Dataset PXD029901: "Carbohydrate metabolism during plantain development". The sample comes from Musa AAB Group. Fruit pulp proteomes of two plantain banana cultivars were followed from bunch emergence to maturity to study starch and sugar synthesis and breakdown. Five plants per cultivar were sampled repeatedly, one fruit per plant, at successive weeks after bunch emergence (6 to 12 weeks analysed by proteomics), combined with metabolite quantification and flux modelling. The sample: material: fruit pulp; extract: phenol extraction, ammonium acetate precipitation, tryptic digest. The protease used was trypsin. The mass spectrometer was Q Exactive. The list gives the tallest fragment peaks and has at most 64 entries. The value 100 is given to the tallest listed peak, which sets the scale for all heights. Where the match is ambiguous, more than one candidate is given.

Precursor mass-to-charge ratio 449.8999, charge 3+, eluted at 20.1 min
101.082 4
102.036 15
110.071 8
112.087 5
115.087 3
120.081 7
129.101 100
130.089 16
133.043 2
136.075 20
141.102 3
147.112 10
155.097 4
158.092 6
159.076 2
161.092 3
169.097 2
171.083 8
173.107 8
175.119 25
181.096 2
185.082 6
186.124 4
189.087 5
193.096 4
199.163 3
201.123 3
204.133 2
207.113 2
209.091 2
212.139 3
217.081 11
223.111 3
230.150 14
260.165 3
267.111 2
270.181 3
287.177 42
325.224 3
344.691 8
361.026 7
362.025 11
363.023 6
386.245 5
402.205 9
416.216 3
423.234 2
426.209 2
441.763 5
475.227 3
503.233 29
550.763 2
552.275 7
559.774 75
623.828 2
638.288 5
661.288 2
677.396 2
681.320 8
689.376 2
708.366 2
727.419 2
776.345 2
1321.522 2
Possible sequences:
* TKLSDDDLRER (confidence 99%)
Modified residues: none
Molecular formula: C54H94N18O22
Precursor mass error: -0.8 ppm
Explained intensity: 39%
Backbone bonds with an ion: 7 of 10
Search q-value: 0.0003
Interpreted peaks: Imm-R-NH3 at 112.087, y1-NH3 at 158.092, y1 at 175.119, b2-H2O at 212.139, b2 at 230.150, y4++ at 287.177, b3-H2O at 325.224, y5++ at 344.691, y6++ at 402.205, y10+++ at 416.216, y8++ at 503.233, y9++ at 559.774, y10++ at 623.828